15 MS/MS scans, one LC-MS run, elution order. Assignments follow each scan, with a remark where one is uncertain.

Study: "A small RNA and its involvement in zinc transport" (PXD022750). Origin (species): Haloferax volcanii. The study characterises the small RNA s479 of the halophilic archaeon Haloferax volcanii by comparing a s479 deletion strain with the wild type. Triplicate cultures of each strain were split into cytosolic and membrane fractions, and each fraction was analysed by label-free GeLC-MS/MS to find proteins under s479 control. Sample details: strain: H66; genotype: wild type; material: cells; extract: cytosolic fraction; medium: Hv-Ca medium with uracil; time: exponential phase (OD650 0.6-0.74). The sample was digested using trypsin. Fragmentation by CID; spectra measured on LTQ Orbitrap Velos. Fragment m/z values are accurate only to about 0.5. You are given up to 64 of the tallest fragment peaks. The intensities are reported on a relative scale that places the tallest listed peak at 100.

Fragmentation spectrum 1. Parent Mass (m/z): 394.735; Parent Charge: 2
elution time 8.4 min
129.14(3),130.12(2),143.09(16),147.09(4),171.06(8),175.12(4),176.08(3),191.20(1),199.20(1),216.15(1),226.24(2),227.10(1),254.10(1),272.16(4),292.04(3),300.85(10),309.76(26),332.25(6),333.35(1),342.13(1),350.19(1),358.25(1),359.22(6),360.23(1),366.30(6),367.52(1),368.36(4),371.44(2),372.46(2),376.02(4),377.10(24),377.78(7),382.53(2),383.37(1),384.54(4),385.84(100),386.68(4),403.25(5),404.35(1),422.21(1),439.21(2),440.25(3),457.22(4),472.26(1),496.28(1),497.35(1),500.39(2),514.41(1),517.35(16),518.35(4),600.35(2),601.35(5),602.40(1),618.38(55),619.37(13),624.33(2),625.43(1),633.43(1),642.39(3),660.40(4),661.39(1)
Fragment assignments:
147.09  y1+
332.25  y3+
403.25  y4+
517.35  y5+
618.38  y6+
309.76  y6++
366.30  y7++
171.06  b2+
272.16  b3+
457.22  b5+
642.39  b7+
129.14  y1-H2O+
600.35  y6-H2O+
601.35  y6-NH3+
300.85  y6-H2O++
440.25  b5-NH3+
143.09  a2+
385.84  precursor-H2O++
404.35  y4+ isotope
518.35  y5+ isotope
602.40  y6-NH3+ isotope
619.37  y6+ isotope
Best match: GLTNAGKK, 0.99

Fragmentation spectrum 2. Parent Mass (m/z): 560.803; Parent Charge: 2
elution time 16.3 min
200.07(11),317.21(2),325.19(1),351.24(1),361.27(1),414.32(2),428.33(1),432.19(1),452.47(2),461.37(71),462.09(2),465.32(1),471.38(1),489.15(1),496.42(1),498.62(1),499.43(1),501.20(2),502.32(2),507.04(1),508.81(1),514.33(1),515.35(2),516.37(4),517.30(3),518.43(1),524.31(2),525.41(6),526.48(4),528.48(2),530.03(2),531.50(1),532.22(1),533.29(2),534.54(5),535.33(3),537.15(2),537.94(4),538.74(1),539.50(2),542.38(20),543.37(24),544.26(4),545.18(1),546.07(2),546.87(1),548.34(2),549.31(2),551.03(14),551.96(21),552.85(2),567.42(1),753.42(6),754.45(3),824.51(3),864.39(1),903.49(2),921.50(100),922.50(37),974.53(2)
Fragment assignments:
753.42  y7+
824.51  y8+
921.50  y9+
461.37  y9++
525.41  y10++
200.07  b2+
516.37  y10-H2O++
537.15  b6-NH3+
551.96  precursor-H2O++
754.45  y7+ isotope
922.50  y9+ isotope
Best match: AKPAGETATFK, 0.99

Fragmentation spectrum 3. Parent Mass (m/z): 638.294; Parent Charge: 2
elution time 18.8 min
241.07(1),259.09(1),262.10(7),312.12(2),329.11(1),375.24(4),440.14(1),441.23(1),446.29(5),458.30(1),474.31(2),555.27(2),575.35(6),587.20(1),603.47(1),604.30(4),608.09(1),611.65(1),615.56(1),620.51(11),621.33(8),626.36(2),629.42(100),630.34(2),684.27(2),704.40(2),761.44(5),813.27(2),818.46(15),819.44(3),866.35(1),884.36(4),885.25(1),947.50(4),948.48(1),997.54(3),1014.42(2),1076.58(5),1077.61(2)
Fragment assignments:
262.10  y2+
375.24  y3+
446.29  y4+
575.35  y5+
704.40  y6+
761.44  y7+
818.46  y8+
947.50  y9+
1076.58  y10+
1014.42  b10+
312.12  b3-NH3+
441.23  b4-NH3+
684.27  b7-NH3+
813.27  b8-NH3+
884.36  b9-NH3+
997.54  b10-NH3+
629.42  precursor-H2O++
819.44  y8+ isotope
885.25  b9-NH3+ isotope
948.48  y9+ isotope
1077.61  y10+ isotope
Best match: QAEEGGEEAISR, 0.99

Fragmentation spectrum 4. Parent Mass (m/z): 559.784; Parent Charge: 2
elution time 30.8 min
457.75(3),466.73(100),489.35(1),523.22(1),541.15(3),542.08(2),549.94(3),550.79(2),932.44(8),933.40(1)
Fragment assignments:
932.44  y9+
466.73  y9++
457.75  y9-H2O++
933.40  y9+ isotope
Best match: SVPSQMSLGGR, 0.60; or something unlisted, 0.40

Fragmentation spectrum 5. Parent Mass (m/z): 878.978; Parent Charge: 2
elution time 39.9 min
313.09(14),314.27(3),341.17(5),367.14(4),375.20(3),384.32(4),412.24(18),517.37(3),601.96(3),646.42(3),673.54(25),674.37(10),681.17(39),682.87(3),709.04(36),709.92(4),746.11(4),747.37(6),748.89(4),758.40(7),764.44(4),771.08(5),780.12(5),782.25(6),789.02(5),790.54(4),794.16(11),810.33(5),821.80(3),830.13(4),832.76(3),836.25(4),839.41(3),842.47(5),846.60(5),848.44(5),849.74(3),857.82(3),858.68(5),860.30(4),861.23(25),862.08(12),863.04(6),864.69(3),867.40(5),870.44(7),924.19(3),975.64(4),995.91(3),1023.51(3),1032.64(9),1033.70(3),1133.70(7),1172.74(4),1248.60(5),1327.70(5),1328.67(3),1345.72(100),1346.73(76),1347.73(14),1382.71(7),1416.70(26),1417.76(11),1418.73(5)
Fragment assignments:
375.20  y3+
646.42  y6+
747.37  y7+
975.64  y9+
1032.64  y10+
1133.70  y11+
1248.60  y12+
1345.72  y13+
673.54  y13++
1416.70  y14+
709.04  y14++
758.40  y15++
794.16  y16++
341.17  b4+
412.24  b5+
782.25  b9+
1382.71  b15+
1327.70  y13-H2O+
764.44  b9-H2O+
313.09  a4+
384.32  a5+
1033.70  y10+ isotope
1346.73  y13+ isotope
1417.76  y14+ isotope
Best match: VAAVAPDTGVETTAVVTR, 0.99

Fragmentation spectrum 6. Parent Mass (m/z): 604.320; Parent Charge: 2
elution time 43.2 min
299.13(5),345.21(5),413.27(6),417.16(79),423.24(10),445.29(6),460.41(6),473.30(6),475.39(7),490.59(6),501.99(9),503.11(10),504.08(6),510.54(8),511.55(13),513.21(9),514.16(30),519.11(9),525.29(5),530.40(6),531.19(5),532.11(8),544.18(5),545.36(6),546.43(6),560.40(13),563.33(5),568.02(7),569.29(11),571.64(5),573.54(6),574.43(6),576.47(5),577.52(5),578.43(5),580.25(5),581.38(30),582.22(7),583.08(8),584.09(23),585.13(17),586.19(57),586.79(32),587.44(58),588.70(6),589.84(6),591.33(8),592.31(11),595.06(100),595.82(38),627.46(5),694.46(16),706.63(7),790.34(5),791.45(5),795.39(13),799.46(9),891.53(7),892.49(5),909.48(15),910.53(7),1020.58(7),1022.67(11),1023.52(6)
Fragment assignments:
423.24  y3+
581.38  y5+
694.46  y6+
795.39  y7+
909.48  y8+
1022.67  y9+
569.29  y10++
299.13  b3+
413.27  b4+
514.16  b5+
627.46  b6+
563.33  y5-H2O+
891.53  y8-H2O+
595.06  precursor-H2O++
582.22  y5+ isotope
910.53  y8+ isotope
1023.52  y9+ isotope
Best match: ANLNTISAFEK, 0.99

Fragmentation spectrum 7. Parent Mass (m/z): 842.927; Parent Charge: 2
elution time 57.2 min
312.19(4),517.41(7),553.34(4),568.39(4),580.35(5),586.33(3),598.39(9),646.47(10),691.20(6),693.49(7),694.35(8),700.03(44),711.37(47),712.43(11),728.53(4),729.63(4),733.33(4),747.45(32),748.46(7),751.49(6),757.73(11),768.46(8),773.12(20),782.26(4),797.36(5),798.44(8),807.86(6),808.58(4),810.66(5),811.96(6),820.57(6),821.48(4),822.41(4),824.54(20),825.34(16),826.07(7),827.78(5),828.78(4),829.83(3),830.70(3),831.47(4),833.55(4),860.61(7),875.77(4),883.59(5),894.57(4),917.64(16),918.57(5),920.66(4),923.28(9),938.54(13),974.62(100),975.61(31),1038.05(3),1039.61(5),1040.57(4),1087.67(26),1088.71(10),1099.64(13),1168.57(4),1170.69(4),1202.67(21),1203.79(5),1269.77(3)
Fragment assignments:
517.41  y4+
646.47  y5+
747.45  y6+
860.61  y7+
917.64  y8+
974.62  y9+
1087.67  y10+
1202.67  y11+
700.03  y13++
757.73  y14++
598.39  b6+
711.37  b7+
768.46  b8+
938.54  b10+
1039.61  b11+
1168.57  b12+
1269.77  b13+
580.35  b6-H2O+
693.49  b7-H2O+
694.35  b7-NH3+
751.49  b8-NH3+
712.43  b7+ isotope
748.46  y6+ isotope
918.57  y8+ isotope
975.61  y9+ isotope
1040.57  b11+ isotope
1088.71  y10+ isotope
1203.79  y11+ isotope
Best match: GNDPVDIGGITETIQR, 0.99

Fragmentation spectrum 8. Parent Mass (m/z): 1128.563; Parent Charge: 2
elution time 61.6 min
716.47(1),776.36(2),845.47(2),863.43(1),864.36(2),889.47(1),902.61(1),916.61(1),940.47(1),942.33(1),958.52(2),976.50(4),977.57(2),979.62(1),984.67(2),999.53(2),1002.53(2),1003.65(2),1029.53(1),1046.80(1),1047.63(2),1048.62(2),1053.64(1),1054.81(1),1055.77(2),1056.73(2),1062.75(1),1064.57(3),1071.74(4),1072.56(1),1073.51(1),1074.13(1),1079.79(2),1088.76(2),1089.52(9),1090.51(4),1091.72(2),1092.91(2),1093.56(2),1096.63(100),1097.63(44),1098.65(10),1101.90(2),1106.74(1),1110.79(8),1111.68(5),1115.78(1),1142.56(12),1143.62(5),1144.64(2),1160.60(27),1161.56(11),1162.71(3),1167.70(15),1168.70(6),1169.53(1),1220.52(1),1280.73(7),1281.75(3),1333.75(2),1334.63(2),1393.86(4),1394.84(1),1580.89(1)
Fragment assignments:
999.53  y9+
1096.63  y10+
1167.70  y11+
1280.73  y12+
1393.86  y13+
976.50  b9+
1089.52  b10+
1160.60  b11+
1142.56  b11-H2O+
977.57  b9+ isotope
1090.51  b10+ isotope
1097.63  y10+ isotope
1143.62  b11-H2O+ isotope
1161.56  b11+ isotope
1168.70  y11+ isotope
1281.75  y12+ isotope
1394.84  y13+ isotope
Best match: SPEEFSGEILAPPGLQETAQR, 0.90

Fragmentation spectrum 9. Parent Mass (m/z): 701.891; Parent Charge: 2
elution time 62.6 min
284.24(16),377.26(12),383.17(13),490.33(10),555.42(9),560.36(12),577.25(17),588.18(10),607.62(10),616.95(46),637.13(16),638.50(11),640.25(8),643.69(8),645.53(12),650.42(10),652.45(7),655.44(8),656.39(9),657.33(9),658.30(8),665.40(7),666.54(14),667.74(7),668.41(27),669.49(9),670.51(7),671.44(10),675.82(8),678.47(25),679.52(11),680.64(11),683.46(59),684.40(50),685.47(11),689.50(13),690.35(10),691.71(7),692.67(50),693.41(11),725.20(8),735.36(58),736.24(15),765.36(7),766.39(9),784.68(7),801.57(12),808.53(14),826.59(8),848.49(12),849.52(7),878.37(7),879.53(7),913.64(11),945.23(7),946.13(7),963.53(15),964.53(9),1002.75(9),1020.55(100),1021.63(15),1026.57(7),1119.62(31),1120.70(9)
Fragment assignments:
377.26  y3+
490.33  y4+
577.25  y5+
678.47  y6+
735.36  y7+
848.49  y8+
963.53  y9+
1020.55  y10+
1119.62  y11+
616.95  y12++
284.24  b3+
383.17  b4+
555.42  b6+
668.41  b7+
826.59  b9+
913.64  b10+
1026.57  b11+
650.42  b7-H2O+
808.53  b9-H2O+
560.36  y5-NH3+ or y11++
692.67  precursor-H2O++
669.49  b7+ isotope
679.52  y6+ isotope
736.24  y7+ isotope
849.52  y8+ isotope
964.53  y9+ isotope
1021.63  y10+ isotope
1120.70  y11+ isotope
Best match: GLLVGDLGTSLETK, 0.99

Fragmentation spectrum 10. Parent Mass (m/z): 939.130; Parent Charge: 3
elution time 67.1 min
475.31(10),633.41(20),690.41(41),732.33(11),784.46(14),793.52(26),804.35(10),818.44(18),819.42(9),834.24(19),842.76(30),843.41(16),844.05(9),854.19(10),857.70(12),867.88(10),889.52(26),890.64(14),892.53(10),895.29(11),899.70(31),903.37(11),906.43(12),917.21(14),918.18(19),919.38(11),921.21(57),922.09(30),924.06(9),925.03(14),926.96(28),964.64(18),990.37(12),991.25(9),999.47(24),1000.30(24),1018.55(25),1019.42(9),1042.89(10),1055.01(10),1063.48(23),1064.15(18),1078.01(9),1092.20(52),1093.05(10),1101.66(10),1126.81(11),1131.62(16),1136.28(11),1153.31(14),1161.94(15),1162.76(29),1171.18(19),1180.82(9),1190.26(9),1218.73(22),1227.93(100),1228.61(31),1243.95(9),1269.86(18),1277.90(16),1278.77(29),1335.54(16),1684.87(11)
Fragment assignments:
475.31  y4+
633.41  y6+
690.41  y7+
818.44  y8+
889.52  y9+
1018.55  y10+
1131.62  y11+
1042.89  y20++
1078.01  y21++
1243.95  y24++
732.33  b7+
793.52  b15++
1684.87  b16+
842.76  b16++
899.70  b17++
1063.48  b20++
1092.20  b21++
1171.18  b23++
1227.93  b24++
784.46  b15-H2O++
1218.73  b24-H2O++
999.47  b19++ or y19++
890.64  y9+ isotope
1019.42  y10+ isotope
Best match: DTLAM(+15.99)IASENHVSEAVLEAQGSALTNK, 0.99

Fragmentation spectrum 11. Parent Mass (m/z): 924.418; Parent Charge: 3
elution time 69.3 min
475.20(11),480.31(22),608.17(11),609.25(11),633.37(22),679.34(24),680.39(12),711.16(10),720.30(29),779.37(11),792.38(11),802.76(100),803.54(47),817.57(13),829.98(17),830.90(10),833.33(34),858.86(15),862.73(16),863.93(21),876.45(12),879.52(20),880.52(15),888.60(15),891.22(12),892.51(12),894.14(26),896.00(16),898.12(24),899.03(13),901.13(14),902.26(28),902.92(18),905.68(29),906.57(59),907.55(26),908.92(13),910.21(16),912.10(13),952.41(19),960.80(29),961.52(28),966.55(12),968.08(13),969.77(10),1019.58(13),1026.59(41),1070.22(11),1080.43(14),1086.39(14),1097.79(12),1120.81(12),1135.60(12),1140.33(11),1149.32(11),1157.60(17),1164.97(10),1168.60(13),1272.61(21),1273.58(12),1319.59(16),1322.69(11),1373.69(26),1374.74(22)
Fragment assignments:
475.20  y4+
633.37  y6+
720.30  y7+
833.33  y8+
1019.58  y10+
1026.59  b18++
1070.22  b19++
1149.32  b21++
1120.81  b20++ or y11+
Best match: SLNEVEENEEYDSLTSVISTGEGNR, 0.90

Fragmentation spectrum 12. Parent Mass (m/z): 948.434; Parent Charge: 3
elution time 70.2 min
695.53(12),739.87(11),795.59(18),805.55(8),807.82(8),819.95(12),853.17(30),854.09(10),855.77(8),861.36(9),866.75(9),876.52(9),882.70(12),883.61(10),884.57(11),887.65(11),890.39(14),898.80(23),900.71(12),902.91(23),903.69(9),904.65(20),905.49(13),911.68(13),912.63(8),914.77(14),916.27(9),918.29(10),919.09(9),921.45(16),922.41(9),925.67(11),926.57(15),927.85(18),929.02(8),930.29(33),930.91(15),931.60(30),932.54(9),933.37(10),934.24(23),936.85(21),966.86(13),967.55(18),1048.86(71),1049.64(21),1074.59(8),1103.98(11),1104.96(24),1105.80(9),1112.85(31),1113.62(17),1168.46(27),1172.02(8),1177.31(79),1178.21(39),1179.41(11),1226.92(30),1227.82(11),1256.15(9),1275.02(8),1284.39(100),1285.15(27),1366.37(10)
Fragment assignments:
695.53  y12++
795.59  y14++
853.17  y15++
966.86  y17++
1048.86  y18++
1112.85  y19++
1177.31  y20++
1284.39  y22++ or b22++
Best match: LYDVEQYEVDAETGHIDYDQLAEK, 0.99

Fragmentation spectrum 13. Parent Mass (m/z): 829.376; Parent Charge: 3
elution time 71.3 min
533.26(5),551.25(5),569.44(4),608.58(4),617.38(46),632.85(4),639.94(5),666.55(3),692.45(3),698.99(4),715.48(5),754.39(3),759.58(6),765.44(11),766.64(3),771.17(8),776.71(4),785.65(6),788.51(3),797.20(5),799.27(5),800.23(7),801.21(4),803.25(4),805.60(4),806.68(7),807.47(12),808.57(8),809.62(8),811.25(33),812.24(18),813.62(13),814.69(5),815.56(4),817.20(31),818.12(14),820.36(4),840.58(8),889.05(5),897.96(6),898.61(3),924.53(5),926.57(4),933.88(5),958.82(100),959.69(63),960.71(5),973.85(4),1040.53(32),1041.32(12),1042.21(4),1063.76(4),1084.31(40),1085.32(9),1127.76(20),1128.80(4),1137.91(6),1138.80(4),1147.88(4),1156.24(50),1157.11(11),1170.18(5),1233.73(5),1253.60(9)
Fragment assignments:
617.38  y11++
840.58  y15++
807.47  b8+
1253.60  b12+
1156.24  b22++
Best match: TFSDAVADPYDAPPLSFTDGEDR, 0.60; or something unlisted, 0.40

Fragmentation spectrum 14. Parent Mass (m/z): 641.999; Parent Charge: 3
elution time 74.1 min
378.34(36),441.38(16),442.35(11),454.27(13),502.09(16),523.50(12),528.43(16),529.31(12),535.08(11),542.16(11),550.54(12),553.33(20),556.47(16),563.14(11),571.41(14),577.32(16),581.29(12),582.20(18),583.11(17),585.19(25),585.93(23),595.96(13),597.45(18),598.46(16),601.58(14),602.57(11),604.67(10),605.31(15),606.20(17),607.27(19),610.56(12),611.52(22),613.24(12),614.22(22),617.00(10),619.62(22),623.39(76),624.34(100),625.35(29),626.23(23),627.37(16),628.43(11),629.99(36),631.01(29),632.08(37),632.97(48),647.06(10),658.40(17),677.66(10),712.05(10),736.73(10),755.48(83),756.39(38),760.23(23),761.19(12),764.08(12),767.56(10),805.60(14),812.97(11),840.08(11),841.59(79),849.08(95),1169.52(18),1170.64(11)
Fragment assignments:
658.40  y6+
755.48  y7+
556.47  y10++
614.22  y11++
760.23  y13++
841.59  y14++
1169.52  b9+
585.19  b9++
712.05  b12++
378.34  a3+ or y7++
756.39  y7+ isotope
1170.64  b9+ isotope
Best match: NKYEYDKDIPGVVLDR, 0.99

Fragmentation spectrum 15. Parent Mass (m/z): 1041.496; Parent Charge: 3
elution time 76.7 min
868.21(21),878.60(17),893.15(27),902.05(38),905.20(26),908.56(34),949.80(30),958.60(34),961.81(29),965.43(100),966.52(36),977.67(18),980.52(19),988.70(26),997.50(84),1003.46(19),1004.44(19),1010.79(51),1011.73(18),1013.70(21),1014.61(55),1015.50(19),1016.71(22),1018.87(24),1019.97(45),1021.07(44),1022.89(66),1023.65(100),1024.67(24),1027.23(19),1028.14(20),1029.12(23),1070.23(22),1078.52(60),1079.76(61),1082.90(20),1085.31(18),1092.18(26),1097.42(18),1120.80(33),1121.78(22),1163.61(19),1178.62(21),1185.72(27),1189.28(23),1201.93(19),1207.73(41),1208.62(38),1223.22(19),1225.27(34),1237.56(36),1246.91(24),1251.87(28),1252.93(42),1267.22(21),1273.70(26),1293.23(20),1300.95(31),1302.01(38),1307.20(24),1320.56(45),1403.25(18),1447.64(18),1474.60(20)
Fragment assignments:
908.56  y8+
965.43  y9+
1078.52  y10+
1207.73  y11+
1320.56  y12+
1070.23  y20++
1237.56  y23++
1302.01  y24++
902.05  b16++
958.60  b17++
1022.89  b18++
1079.76  b19++
1223.22  b22++
1474.60  b27++
1447.64  b13+ or y26++
966.52  y9+ isotope
Best match: VEYEEGNYHVGGLQNLLELGDDSSESLR, 0.90